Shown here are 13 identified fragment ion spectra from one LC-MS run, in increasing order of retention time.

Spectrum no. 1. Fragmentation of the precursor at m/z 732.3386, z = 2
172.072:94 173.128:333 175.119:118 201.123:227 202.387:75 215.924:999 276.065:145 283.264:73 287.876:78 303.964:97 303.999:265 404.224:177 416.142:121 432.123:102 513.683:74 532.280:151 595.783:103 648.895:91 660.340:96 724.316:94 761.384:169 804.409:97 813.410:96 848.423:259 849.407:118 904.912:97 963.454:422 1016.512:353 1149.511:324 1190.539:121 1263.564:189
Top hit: SLNGEDSTQQTQR
Certainty: 0.99
Modified residues: none; Chemical formula: C56H94N20O26; Calculated monoisotopic mass: 1462.6648 Da; From protein: E3 ubiquitin-protein ligase RNF115 (RNF115, Q1RMK0); Observed mass: 1462.663 Da; Order not fixed by the main ion series: S1-L2, G4-E5, T11-Q12
Matched peaks: 175.119 y1 | 404.224 y3 | 532.280 y4 | 660.340 y5 | 761.384 y6 | 848.423 y7 | 963.454 y8 | 1149.511 y10 | 1263.564 y11 | 201.123 b2 | 173.128 a2 | 172.072 int(NG) | 416.142 int(NGED)

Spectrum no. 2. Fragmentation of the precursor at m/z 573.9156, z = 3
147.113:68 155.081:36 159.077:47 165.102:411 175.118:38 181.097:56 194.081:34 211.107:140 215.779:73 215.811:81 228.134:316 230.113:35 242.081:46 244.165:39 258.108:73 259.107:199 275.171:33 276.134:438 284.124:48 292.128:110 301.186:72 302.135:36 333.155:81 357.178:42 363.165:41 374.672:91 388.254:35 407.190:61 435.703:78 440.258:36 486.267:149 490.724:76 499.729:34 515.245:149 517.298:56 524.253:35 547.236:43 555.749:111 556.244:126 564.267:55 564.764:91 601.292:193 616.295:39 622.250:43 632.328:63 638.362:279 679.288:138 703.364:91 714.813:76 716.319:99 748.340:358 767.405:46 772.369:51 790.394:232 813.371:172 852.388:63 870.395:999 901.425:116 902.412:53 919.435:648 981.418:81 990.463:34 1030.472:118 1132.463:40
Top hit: YQAPQGC[Carbamidomethyl]SGVHEC[Carbamidomethyl]AR
Certainty: 0.90
Modified residues: carbamidomethylation on C7 and carbamidomethylation on C13; Chemical formula: C69H106N24O24S2; Calculated monoisotopic mass: 1718.7253 Da; From protein: Pre-B-cell leukemia transcription factor-interacting protein 1 (PBXIP1, A6QLY7); Observed mass: 1718.725 Da; Order not fixed by the main ion series: Y1-Q2, P4-Q5, G6-A14
Matched peaks: 175.118 y1 | 1132.463 y10 | 679.288 y12++ | 714.813 y13++ | 292.128 b2 | 363.165 b3 | 622.250 y11-NH3++

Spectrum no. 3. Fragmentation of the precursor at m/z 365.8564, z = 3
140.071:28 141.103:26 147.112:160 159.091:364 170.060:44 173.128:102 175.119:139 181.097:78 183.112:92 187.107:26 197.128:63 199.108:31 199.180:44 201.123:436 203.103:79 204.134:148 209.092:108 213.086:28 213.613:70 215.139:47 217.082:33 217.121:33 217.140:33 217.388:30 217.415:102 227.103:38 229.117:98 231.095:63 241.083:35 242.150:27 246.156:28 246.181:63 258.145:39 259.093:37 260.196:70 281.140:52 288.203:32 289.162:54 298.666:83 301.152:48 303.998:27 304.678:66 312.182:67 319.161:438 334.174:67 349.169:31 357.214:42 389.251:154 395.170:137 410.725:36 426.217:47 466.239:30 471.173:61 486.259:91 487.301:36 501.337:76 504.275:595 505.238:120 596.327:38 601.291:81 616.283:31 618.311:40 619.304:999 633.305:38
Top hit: EEQIGLHGGR
Certainty: 0.90
Modified residues: none; Chemical formula: C45H74N16O16; Calculated monoisotopic mass: 1094.5469 Da; From protein: BCL9 like (BCL9L, A0AAA9T3R5); Observed mass: 1094.547 Da; Order not fixed by the main ion series: Q3-I4, G5-L6
Matched peaks: 175.119 y1 | 289.162 y3 | 426.217 y4 | 213.613 y4++ | 596.327 y6 | 298.666 y6++ | 259.093 b2 | 410.725 y8-NH3++ | 241.083 b2-H2O | 231.095 a2

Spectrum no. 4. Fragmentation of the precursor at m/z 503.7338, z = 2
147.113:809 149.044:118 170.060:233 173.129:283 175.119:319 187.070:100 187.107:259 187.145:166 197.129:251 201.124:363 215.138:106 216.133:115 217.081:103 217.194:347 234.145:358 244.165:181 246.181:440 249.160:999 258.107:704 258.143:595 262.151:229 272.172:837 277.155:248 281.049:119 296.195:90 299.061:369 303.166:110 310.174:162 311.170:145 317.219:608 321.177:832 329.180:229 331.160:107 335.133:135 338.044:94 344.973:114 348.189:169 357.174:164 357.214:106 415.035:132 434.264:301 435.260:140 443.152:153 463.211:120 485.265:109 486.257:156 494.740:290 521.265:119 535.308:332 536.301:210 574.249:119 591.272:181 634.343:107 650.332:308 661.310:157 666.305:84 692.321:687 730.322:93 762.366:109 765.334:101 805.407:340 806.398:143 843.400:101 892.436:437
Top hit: YGNLDGDPR
Certainty: 0.90
Modified residues: none; Chemical formula: C42H63N13O16; Calculated monoisotopic mass: 1005.4516 Da; From protein: Myotubularin related protein 7 (MTMR7, A0A3Q1MPN0); Observed mass: 1005.453 Da; Order not fixed by the main ion series: G2-N3, L4-D7
Matched peaks: 175.119 y1 | 272.172 y2 | 843.400 y8 | 335.133 b3

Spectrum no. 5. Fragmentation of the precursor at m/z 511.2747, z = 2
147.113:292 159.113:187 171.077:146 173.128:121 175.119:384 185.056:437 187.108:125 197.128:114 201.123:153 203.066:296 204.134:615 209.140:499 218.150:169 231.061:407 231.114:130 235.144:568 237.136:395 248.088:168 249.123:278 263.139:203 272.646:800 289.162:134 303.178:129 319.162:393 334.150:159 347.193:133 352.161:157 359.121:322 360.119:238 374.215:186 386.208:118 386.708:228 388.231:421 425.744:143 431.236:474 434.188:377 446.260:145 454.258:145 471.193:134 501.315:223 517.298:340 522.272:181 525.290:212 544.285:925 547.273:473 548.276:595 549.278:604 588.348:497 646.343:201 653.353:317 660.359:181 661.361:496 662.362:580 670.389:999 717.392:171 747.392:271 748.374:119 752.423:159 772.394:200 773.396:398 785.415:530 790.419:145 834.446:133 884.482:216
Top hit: HVDPEGVIR
Certainty: 0.95
Modified residues: none; Chemical formula: C44H72N14O14; Calculated monoisotopic mass: 1020.5352 Da; Observed mass: 1020.535 Da; Order not fixed by the main ion series: P4-I8
Matched peaks: 175.119 y1 | 670.389 y6 | 785.415 y7 | 884.482 y8 | 237.136 b2 | 352.161 b3 | 334.150 b3-H2O | 209.140 a2
Probably mixed in: DDQLLDDGK/2 at m/z 509.74, with 147.113 y1 | 204.134 y2 | 231.061 b2 | 319.162 y3 | 359.121 b3 | 434.188 y4 | 547.273 y5 | 660.359 y6

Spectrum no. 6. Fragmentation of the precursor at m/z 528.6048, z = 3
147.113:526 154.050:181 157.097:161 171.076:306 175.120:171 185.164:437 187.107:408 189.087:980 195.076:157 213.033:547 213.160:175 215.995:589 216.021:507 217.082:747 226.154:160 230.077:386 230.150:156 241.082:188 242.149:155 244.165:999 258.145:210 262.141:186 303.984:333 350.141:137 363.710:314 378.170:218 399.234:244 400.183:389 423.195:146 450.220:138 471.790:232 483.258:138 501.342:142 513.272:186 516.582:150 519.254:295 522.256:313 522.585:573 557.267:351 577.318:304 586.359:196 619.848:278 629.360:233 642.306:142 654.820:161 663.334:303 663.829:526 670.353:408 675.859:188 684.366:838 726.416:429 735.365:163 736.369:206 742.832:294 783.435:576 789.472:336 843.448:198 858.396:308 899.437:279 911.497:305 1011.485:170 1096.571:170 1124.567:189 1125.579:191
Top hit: SEELRNEPSANIPK
Certainty: 0.99
Modified residues: none; Chemical formula: C66H110N20O25; Calculated monoisotopic mass: 1582.7951 Da; From protein: Proline rich coiled-coil 2C (PRRC2C, G3X6B2); Observed mass: 1582.793 Da; Order not fixed by the main ion series: S1-E2, L4-E7, S9-A10, N11-I12
Matched peaks: 147.113 y1 | 244.165 y2 | 629.360 y6 | 726.416 y7 | 363.710 y7++ | 619.848 y11++ | 684.366 y12++ | 217.082 b2 | 858.396 b7 | 557.267 b10++ | 226.154 y2-H2O | 675.859 y12-NH3++ | 189.087 a2 | 399.234 int(ELR) | 483.258 int(PSANI)

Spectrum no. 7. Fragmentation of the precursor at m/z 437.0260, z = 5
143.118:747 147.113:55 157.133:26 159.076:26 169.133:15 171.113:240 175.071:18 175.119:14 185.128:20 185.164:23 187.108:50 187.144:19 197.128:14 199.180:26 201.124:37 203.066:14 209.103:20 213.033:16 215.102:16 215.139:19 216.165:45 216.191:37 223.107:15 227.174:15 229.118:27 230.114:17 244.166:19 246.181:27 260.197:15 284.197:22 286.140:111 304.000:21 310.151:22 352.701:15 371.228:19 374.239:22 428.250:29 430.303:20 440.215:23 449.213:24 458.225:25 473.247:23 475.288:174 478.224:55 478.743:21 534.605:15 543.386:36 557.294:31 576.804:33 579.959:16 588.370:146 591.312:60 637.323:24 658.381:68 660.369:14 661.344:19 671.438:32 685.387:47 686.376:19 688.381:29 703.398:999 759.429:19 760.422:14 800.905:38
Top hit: SALTAHPVHDPVHMYQLHK
Certainty: 0.90
Modified residues: none; Chemical formula: C98H149N29O26S; Calculated monoisotopic mass: 2180.0949 Da; From protein: Hexosyltransferase (CHPF, E1BMM8); Observed mass: 2180.094 Da; Order not fixed by the main ion series: S1-A2, T4-A5, P7-D10, P11-V12, H13-M14, Y15-H18
Matched peaks: 147.113 y1 | 688.381 y5 | 478.743 y7++ | 576.804 y9++ | 800.905 y13++ | 579.959 y14+++ | 637.323 y16+++ | 159.076 b2 | 244.166 a3

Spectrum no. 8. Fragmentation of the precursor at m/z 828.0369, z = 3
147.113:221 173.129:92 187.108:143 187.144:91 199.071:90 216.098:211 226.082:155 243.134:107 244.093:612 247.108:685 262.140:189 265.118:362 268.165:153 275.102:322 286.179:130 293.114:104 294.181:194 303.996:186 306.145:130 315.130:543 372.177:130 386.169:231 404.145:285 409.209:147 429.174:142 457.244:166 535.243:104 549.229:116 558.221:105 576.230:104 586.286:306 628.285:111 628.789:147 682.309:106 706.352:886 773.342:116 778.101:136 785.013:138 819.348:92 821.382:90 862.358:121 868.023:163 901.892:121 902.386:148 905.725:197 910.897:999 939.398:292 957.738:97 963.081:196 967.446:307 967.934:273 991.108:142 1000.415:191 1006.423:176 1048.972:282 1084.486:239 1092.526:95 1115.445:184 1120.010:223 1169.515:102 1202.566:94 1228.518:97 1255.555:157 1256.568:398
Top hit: NEAAYLPSGDHSANSFDPESAFR
Certainty: 0.90
Modified residues: none; Chemical formula: C107H152N30O39; Calculated monoisotopic mass: 2481.0833 Da; From protein: Protein transport protein sec16 (SEC16A, F1N6K7); Observed mass: 2481.089 Da; Order not fixed by the main ion series: N1-E2, S8-A13, N14-F16, P18-R23
Matched peaks: 706.352 y6 | 821.382 y7 | 1169.515 y10 | 862.358 y16++ | 910.897 y17++ | 967.446 y18++ | 1048.972 y19++ | 1084.486 y20++ | 1120.010 y21++ | 244.093 b2 | 315.130 b3 | 386.169 b4 | 549.229 b5 | 901.892 y17-H2O++ | 902.386 y17-NH3++ | 226.082 b2-H2O | 216.098 a2 | 306.145 int(AAY)

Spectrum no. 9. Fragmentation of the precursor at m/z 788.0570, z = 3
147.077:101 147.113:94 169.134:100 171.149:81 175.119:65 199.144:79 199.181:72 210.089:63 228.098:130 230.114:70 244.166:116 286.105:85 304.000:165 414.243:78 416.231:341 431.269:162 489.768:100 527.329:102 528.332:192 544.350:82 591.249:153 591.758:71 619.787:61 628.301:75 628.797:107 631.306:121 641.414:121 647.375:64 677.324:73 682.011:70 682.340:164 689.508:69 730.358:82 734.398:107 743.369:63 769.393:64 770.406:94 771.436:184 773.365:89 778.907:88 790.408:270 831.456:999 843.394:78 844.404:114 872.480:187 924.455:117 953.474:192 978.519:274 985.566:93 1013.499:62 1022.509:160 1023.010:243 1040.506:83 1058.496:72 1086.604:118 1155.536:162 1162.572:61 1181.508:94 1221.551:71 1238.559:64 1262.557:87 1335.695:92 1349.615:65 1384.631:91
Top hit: APQGPPEIYSDTQFPSLQSTAK
Certainty: 0.90
Modified residues: none; Chemical formula: C105H160N26O36; Calculated monoisotopic mass: 2361.1489 Da; From protein: CDV3 homolog (CDV3, E1BEM3); Observed mass: 2361.149 Da; Order not fixed by the main ion series: A1-E7, T12-Q13, L17-A21
Matched peaks: 147.113 y1 | 647.375 y6 | 734.398 y7 | 831.456 y8 | 416.231 y8++ | 978.519 y9 | 489.768 y9++ | 677.324 b7 | 790.408 b8 | 953.474 b9 | 1040.506 b10 | 1155.536 b11 | 1384.631 b13 | 1022.509 b10-H2O | 1238.559 b12-H2O

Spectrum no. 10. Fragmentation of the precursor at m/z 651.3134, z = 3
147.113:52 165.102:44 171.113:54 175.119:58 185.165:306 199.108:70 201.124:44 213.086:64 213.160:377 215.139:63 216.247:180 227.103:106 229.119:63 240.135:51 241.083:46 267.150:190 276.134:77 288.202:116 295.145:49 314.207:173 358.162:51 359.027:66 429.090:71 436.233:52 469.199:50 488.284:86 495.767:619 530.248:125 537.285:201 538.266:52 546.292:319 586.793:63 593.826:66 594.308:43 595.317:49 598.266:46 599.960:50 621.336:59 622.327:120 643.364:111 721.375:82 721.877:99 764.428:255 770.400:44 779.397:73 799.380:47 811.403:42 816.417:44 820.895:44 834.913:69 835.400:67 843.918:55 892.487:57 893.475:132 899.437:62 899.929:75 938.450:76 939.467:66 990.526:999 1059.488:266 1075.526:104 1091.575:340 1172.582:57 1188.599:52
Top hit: FFQEEVIPYHAEWEK
Certainty: 0.90
Modified residues: none; Chemical formula: C94H126N20O26; Calculated monoisotopic mass: 1950.9152 Da; From protein: Long-chain specific acyl-CoA dehydrogenase, mitochondrial (ACADL, A0AAA9U0U6); Observed mass: 1950.918 Da; Order not fixed by the main ion series: Q3-V6, P8-Y9, H10-E14
Matched peaks: 147.113 y1 | 799.380 y6 | 1059.488 y8 | 530.248 y8++ | 1172.582 y9 | 586.793 y9++ | 295.145 b2 | 820.895 y13-NH3++ | 267.150 a2

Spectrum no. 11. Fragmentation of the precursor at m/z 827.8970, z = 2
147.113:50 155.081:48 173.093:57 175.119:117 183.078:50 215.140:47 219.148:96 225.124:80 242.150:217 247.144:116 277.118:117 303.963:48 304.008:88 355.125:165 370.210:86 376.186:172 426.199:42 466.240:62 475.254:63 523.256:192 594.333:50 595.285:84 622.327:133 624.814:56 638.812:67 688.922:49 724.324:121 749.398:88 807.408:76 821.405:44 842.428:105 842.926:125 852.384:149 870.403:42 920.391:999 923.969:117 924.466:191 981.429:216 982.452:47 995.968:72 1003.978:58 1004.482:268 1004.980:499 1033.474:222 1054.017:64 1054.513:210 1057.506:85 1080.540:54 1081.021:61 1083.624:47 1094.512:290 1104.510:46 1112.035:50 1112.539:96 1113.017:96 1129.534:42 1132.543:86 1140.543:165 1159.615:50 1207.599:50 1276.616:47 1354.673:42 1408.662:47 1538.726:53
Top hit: FVFEVIPASC[Carbamidomethyl]DQSR
Certainty: 0.90
Modified residues: carbamidomethylation on C10; Chemical formula: C73H111N19O23S; Calculated monoisotopic mass: 1653.7821 Da; From protein: Rho GTPase activating protein 25 (ARHGAP25, F6R1C7); Observed mass: 1653.779 Da; Order not fixed by the main ion series: F1-V2, F3-E4, P7-S13
Matched peaks: 175.119 y1 | 920.391 y8 | 1033.474 y9 | 1132.543 y10 | 1408.662 y12 | 247.144 b2 | 523.256 b4 | 622.327 b5 | 219.148 a2 | 594.333 a5 | 376.186 int(VFE) | 475.254 int(VFEV)

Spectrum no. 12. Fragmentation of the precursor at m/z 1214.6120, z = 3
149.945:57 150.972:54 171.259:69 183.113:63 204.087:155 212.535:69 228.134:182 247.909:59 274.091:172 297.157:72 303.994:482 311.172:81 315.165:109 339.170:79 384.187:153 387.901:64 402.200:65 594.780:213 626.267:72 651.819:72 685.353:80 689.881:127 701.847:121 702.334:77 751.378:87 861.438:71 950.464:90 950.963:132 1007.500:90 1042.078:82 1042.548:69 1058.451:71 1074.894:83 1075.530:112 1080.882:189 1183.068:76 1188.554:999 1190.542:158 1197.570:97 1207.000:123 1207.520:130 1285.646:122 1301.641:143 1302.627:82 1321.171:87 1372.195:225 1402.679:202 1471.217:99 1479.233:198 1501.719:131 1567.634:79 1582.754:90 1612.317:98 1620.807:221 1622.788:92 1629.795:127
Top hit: INSSPSVNTTASGVEDLNIIQVTIPDDDNERLSK
Certainty: 0.90
Modified residues: none; Chemical formula: C152H253N43O60; Calculated monoisotopic mass: 3640.8068 Da; From protein: General transcription factor II-I (GTF2I, A7MB80); Observed mass: 3640.814 Da; Order not fixed by the main ion series: I1-N2, P5-V7, N8-T10, S12-I20, P25-D27, D28-K34
Matched peaks: 861.438 y7 | 1188.554 y10 | 594.780 y10++ | 1301.641 y11 | 1402.679 y12 | 701.847 y12++ | 1501.719 y13 | 751.378 y13++ | 1629.795 y14 | 1285.646 y23++ | 1321.171 y24++ | 1479.233 y27++ | 1620.807 y30++ | 228.134 b2 | 315.165 b3 | 402.200 b4 | 685.353 b7 | 1612.317 y30-NH3++ | 297.157 b3-H2O | 384.187 b4-H2O

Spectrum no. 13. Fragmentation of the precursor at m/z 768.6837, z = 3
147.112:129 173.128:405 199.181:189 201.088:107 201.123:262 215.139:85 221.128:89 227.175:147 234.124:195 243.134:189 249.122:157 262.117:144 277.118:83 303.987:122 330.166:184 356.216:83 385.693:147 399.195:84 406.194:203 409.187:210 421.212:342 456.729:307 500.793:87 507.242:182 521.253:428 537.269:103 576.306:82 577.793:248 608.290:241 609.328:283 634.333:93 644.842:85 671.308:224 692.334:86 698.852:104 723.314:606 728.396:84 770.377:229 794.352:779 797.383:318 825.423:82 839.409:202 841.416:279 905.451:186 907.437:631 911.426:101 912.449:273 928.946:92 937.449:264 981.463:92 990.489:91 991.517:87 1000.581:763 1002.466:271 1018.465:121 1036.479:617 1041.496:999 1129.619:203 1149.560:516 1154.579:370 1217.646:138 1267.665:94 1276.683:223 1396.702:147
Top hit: SGYRIDFYFDENPYFENK
Certainty: 0.90
Modified residues: none; Chemical formula: C108H142N24O33; Calculated monoisotopic mass: 2303.0171 Da; From protein: SET nuclear proto-onco (SET, A0AAA9S916); Observed mass: 2303.029 Da; Order not fixed by the main ion series: S1-D6, F9-E11, P13-Y14, F15-N17
Matched peaks: 147.112 y1 | 537.269 y4 | 797.383 y6 | 399.195 y6++ | 911.426 y7 | 692.334 b6 | 839.409 b7 | 1002.466 b8

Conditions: Derived from Bos taurus. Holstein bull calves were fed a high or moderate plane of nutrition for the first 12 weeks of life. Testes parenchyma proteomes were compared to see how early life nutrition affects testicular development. Sample conditions: material: testes parenchyma. Proteins were digested with trypsin. The peptide ions were fragmented by HCD; the mass spectrometer was Q Exactive.